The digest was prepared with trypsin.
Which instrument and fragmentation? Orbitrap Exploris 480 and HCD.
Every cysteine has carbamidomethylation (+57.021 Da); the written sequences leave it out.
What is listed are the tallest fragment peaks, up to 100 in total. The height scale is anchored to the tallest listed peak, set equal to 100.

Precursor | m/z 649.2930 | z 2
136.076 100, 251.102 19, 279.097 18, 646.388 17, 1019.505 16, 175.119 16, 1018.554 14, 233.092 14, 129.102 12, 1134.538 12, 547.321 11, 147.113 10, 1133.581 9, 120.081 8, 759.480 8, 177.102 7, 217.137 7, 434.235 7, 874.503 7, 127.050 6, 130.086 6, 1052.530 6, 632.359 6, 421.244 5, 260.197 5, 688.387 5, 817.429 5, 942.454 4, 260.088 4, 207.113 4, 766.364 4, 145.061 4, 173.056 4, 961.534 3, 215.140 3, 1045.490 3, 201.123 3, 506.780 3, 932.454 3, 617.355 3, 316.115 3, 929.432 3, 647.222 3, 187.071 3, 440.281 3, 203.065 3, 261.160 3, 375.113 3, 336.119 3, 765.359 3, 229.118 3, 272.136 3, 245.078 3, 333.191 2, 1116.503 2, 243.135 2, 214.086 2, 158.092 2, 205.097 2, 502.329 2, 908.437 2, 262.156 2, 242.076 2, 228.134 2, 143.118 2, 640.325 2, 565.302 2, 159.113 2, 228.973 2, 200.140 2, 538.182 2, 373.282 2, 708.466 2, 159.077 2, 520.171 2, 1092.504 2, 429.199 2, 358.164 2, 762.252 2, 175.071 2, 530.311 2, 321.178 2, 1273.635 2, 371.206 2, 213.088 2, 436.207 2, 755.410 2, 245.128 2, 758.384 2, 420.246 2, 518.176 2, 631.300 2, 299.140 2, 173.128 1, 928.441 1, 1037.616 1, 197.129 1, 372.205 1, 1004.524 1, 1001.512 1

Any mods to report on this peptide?
No modifications to list.

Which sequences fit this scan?
1) YDSDEADEILK, 99%

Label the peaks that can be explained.
129.102 [y1-H2O], 130.086 [y1-NH3], 136.076 [imm. Y], 147.113 [y1], 251.102 [a2], 260.197 [y2], 279.097 [b2], 316.115 [int DEA], 358.164 [int DEI], 373.282 [y3], 429.199 [int ADEI], 502.329 [y4], 617.355 [y5], 688.387 [y6], 817.429 [y7], 932.454 [y8], 1019.505 [y9], 1116.503 [y10-H2O], 1134.538 [y10]

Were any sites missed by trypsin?
It has none.

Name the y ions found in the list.
y1, y2, y3, y4, y5, y6, y7, y8, y9 and y10.

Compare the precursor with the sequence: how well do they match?
We calculate m/z 649.2933, so the error is -0.5 ppm.

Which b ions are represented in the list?
b2.